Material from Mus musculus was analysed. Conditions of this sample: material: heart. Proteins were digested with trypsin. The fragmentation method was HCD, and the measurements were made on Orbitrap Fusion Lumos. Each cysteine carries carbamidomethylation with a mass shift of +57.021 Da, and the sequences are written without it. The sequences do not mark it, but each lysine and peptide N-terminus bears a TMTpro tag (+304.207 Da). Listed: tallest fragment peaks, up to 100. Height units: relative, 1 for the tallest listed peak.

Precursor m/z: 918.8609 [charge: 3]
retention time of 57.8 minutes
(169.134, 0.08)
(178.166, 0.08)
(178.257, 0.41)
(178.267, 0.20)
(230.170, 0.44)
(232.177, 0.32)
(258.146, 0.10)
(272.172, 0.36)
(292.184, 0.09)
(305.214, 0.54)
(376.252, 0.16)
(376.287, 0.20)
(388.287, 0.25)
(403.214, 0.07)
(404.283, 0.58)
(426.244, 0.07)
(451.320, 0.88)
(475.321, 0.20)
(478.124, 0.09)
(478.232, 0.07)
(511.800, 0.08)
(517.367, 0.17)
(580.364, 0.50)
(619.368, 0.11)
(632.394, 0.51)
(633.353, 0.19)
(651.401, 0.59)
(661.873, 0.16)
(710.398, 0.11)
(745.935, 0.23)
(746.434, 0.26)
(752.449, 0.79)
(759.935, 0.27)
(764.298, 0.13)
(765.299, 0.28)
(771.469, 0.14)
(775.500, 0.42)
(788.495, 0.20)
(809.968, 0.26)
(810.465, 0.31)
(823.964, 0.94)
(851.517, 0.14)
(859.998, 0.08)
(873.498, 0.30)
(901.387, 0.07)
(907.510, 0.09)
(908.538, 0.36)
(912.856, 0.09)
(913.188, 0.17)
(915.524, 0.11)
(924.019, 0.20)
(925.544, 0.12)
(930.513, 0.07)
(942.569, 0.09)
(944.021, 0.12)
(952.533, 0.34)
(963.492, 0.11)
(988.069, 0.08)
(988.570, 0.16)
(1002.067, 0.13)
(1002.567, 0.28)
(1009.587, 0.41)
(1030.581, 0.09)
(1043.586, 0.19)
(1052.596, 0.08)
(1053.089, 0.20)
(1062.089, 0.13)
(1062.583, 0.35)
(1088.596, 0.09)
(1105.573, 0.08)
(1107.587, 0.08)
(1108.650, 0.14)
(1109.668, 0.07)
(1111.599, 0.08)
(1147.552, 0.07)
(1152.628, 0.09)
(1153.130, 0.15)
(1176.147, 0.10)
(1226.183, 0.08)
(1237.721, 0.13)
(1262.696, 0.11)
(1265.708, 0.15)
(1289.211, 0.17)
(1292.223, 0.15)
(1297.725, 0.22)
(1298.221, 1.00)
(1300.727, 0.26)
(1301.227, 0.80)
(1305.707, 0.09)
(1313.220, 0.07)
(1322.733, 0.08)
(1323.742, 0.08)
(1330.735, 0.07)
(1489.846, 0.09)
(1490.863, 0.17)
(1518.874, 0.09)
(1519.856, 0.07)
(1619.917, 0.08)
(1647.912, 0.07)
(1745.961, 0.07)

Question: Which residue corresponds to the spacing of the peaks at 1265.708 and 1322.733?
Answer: Gap of 57.025 observed, consistent with residue mass 57.021 for glycine (G).

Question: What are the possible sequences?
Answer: VLDRPGPPEGPVQVTGVTAEK
Conf.: 0.99

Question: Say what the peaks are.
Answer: 258.15: VTG internal, 305.21: tag ion, 376.29: a1, 404.28: b1, 451.32: y1, 478.23: PGPPE internal, 511.80: b7-NH3++, 517.37: b2, 580.36: y2, 632.39: b3, 651.40: y3, 661.87: b10++, 710.40: b11++, 752.45: y4, 759.94: b12++, 771.47: b4-NH3, 788.50: b4, 823.96: b13++, 851.52: y5, 873.50: b14++, 908.54: y6, 912.86: precursor-H2O+++, 913.19: precursor-NH3+++, 924.02: b15++, 925.54: b6-NH3, 942.57: b6, 944.02: b16-NH3++, 952.53: b16++, 1002.07: b17++, 1002.57: b17++ iso1, 1009.59: y7, 1043.59: b18-H2O++, 1052.60: b18++, 1053.09: y18-H2O++, 1062.09: y18++, 1108.65: y8, 1152.63: b20++, 1153.13: b20++ iso1, 1176.15: y20++, 1237.72: a9, 1265.71: b9, 1305.71: b10-NH3, 1322.73: b10, 1323.74: b10 iso1, 1489.85: y12, 1490.86: a12, 1518.87: b12

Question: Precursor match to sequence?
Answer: The theoretical m/z is 918.8597, which gives an error of +1.3 ppm.

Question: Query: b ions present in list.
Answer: b1, b2, b3, b4, b6, b9, b10, b11, b12, b13, b14, b15, b16, b17, b18 and b20.

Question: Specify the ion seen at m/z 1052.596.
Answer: The ion b18++ accounts for m/z 1052.596: the first 18 residues (VLDRPGPPEGPVQVTGVT), charge 2+.